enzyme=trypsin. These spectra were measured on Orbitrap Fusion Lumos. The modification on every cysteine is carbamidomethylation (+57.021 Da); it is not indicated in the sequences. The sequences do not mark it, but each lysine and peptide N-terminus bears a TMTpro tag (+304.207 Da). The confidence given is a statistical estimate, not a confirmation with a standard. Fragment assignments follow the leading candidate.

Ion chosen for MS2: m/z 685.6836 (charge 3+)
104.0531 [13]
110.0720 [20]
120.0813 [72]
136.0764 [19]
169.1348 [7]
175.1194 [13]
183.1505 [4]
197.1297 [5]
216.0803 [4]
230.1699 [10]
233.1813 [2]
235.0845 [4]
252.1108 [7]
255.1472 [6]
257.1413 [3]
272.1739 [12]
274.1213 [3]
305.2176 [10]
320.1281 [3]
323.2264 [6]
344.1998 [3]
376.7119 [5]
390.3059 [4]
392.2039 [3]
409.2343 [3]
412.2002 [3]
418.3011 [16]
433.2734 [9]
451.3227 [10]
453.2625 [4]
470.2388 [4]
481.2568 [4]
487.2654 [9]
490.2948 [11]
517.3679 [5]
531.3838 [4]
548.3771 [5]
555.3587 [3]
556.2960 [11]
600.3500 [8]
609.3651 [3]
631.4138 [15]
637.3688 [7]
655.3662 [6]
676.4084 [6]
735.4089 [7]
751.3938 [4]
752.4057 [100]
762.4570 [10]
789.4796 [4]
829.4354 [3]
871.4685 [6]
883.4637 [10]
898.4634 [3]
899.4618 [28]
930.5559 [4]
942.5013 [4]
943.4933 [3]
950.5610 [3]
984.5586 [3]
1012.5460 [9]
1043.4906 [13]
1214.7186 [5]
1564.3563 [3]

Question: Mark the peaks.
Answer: [(104.0531, "Imm-M"), (110.0720, "Imm-H"), (120.0813, "Imm-F"), (169.1348, "int(PV-CO)"), (175.1194, "y1"), (197.1297, "int(PV)"), (255.1472, "y2-NH3"), (272.1739, "y2"), (274.1213, "int(LC)"), (305.2176, "whole tag"), (344.1998, "int(PVF)"), (376.7119, "y6++"), (392.2039, "y3-NH3"), (409.2343, "y3"), (433.2734, "b1"), (481.2568, "int(PVFH)"), (490.2948, "b2"), (556.2960, "y4"), (609.3651, "a3"), (637.3688, "b3"), (655.3662, "y5"), (871.4685, "a5"), (883.4637, "y7"), (899.4618, "b5"), (1012.5460, "b6"), (1043.4906, "y8")]

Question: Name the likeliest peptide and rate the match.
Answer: QGFDFLCMPVFHPR (confidence 99%)

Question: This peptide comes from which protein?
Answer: Protein arginine N-methyltransferase 5 (Prmt5, Q8CIG8), residues 36 to 49.